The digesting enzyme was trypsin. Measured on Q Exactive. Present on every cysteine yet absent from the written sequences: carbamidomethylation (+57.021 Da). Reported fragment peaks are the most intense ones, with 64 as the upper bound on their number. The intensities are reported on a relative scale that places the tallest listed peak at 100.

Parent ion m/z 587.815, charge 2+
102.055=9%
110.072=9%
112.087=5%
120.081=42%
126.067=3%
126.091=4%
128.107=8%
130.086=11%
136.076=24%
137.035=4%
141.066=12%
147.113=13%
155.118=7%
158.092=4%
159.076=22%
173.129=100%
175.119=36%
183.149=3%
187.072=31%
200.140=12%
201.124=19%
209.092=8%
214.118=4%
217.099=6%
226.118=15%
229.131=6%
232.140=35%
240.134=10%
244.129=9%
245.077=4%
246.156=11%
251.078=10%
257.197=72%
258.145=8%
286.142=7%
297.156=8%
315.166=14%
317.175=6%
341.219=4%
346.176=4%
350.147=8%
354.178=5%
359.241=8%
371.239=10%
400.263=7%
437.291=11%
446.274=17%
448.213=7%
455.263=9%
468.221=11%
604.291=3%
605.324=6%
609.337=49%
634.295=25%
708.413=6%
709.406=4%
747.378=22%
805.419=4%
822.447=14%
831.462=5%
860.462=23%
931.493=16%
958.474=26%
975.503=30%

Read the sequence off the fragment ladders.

The precursor has m/z 587.815 and charge 2+, which gives a neutral mass of 1173.615 Da.

y series, reading in from the C-terminus, initial value water plus a proton (19.018):
y1 175.119: +156.101 = R
y2 232.140: +57.021 = G
y4 448.213: +216.073 = perhaps D + T, or E + S (order unknown)
y5 634.295: +186.082 = W
y6 747.378: +113.083 = L/I
y7 860.462: +113.084 = L/I
y8 931.493: +71.031 = A
Remaining mass between the last y ion and MH+: 243.13 = perhaps D + K, or R + S (order unknown)

b series from the N-terminal end, starting value H+ (1.007):
b2 244.129: +243.122 = perhaps D + K, or R + S (order unknown)
b3 315.166: +71.037 = A

What the steps support is <gap 243.122>ALLW<gap 216.073>GR; they leave the rest open. Mass does not tell L from I, so L stands for either.

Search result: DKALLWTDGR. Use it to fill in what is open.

DK weighs 243.122, for the gap of 243.122.
TD weighs 216.075, for the gap of 216.073.
The whole peptide comes to 1173.614 Da, against 1173.615 measured.

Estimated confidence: fairly confident
Alternatives: DKAILWTDGR (doubtful)
Peak assignments (best match):
175.119 y1
232.140 y2
634.295 y5
860.462 y7
747.378 y6
931.493 y8
226.118 b2-H2O
315.166 b3
244.129 b2
297.156 b3-H2O
448.213 y4
112.087 imm R-NH3
709.406 b6-H2O
158.092 y1-NH3